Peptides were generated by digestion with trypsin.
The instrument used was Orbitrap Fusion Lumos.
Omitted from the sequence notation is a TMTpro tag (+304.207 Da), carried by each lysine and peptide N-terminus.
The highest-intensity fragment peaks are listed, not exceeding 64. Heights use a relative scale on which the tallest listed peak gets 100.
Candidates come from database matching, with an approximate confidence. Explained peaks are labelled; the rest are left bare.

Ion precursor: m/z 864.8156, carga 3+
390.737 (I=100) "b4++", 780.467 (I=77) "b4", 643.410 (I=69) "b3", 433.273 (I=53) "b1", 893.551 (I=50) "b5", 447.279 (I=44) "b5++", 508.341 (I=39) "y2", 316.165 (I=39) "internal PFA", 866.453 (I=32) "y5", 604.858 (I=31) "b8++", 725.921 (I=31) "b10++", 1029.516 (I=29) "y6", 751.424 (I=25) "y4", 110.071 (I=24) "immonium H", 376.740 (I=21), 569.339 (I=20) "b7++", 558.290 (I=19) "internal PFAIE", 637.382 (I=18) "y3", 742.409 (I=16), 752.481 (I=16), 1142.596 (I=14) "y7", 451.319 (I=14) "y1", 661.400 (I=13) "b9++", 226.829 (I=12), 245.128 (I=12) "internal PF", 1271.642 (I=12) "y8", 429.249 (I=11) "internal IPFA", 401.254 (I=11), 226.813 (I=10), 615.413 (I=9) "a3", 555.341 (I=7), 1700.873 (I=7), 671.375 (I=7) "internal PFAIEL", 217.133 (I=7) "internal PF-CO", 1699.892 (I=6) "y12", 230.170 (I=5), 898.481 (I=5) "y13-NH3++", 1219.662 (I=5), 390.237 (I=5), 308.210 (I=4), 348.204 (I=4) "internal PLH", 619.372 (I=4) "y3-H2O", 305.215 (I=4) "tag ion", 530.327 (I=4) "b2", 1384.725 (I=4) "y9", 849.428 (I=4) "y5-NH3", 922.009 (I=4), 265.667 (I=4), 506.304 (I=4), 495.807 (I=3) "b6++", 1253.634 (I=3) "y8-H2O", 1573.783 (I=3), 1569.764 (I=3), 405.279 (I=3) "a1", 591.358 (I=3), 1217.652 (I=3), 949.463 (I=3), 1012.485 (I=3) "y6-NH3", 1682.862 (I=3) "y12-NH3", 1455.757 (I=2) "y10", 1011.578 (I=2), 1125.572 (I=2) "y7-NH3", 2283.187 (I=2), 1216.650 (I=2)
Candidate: QPLHIPFAIELYDNEGK [0.99]
Modified residues: only the fixed ones
Elemental formula: C108[13C]14H188N24[15N]4O33
Explained intensity: 85%
Bonds covered: 16 of 16
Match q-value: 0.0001
Neutral mass: 2591.425 Da